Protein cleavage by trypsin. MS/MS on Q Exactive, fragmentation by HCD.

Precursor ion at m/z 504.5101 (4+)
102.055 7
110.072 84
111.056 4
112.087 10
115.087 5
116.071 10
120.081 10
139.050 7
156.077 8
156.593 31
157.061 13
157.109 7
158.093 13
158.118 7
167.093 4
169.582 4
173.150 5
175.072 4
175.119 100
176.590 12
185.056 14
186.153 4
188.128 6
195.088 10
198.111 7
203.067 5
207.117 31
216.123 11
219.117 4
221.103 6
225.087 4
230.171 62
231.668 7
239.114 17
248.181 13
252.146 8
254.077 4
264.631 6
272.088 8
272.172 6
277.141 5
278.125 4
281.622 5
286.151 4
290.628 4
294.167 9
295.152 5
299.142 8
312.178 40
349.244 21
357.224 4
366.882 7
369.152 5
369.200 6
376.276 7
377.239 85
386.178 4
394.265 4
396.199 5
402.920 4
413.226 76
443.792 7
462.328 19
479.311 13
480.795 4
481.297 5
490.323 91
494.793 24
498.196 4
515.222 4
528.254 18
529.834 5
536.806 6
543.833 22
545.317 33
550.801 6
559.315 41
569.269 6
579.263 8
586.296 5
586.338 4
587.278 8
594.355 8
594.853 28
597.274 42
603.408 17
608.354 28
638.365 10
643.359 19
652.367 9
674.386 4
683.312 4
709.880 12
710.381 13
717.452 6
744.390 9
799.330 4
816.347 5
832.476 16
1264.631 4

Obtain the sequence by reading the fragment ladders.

For the precursor at m/z 504.5101 in charge state 4+, the neutral mass is 2014.011 Da.

In the y series, reading runs from the C-terminus and begins at water plus a proton (19.018):
y1 175.119: +156.101 = R
y2 312.178: +137.059 = H
y3 413.226: +101.048 = T
y4 528.254: +115.028 = D
y5 597.274: +69.020 = S(-18.01)
y7 799.330: +202.056 = a gap (could be D + S, in either order)
From: last y ion; to: whole peptide (MH+); difference: 1215.69 = a gap (residues unknown)

The b series is read from the N-terminus and starts from a proton (1.007):
b1 377.239: +376.232 = F with the terminal +229.16
b2 490.323: +113.084 = L/I
b3 603.408: +113.085 = L/I
b4 717.452: +114.044 = N
b5 832.476: +115.024 = D

From b 832.476, y 799.330 and the neutral mass: 384.22 = a gap (residues unknown)

Together the steps give [TMT6plex]-FLLND[384.22 Da][202.056 Da]S[Dehydrated]DTHR, with each open stretch written as its mass. L stands for leucine or isoleucine, which have the same mass.

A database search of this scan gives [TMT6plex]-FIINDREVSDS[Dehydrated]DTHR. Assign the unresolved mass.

REV accounts for the 384.22 gap (calc. 384.212).
SD accounts for the 202.056 gap (calc. 202.059).
Total: 2014.007 Da calculated, 2014.011 Da from the precursor.

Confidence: strong, 90%
Peaks accounted for:
102.055  immonium E
110.072  immonium H
112.087  immonium R-NH3
120.081  immonium F
156.593  y2++
157.061  internal-DS[Dehydrated]-CO
157.109  y1-H2O
158.093  y1-NH3
175.072  internal-SD-CO
175.119  y1
185.056  internal-DS[Dehydrated]
198.111  y3-H2O++
203.067  internal-SD
207.117  y3++
221.103  internal-TH-H2O
230.171  whole tag
239.114  internal-TH
254.077  internal-SDS[Dehydrated]-H2O
264.631  y4++
272.088  internal-SDS[Dehydrated]
286.151  internal-RE
290.628  y5-NH3++
294.167  y2-H2O
295.152  y2-NH3
299.142  y5++
312.178  y2
349.244  a1
377.239  b1
386.178  internal-NDR
396.199  y3-NH3
413.226  y3
462.328  a2
490.323  b2
494.793  b6++
515.222  internal-NDRE
528.254  y4
550.801  b7-NH3++
559.315  b7++
579.263  y5-H2O
597.274  y5
603.408  b3
643.359  b9-H2O++
652.367  b9++
709.880  b10++
710.381  b10++ 13C
717.452  b4
744.390  b11++
799.330  y7
832.476  b5